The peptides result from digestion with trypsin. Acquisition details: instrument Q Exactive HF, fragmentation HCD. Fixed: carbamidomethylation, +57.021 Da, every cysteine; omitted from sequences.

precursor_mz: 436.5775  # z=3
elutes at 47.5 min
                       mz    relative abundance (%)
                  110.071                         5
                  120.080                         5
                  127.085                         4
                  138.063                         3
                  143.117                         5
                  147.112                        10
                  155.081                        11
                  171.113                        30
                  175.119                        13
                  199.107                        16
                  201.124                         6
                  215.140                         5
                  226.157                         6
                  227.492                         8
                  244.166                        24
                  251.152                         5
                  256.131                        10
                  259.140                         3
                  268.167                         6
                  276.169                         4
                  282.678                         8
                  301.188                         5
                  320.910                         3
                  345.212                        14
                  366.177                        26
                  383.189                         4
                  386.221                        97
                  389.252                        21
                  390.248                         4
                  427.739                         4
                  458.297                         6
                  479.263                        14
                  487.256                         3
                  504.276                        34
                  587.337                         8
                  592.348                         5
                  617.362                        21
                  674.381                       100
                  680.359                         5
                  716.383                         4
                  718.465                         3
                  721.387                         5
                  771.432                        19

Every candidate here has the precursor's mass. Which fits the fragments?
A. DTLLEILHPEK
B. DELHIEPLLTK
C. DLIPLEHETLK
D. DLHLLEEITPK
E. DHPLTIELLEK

Answer D: DLHLLEEITPK. b and y ions matched in the spectrum: 1 for A, 1 for B, 1 for C, 10 for D and 1 for E.

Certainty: high
Annotated peaks: {"immonium H": 110.07, "y1": 147.11, "a2": 201.12, "y2-H2O": 226.16, "y2": 244.17, "y3": 345.21, "b3": 366.18, "y4": 458.30, "b4": 479.26, "y5": 587.34, "b5": 592.35, "y6": 716.38, "b6": 721.39}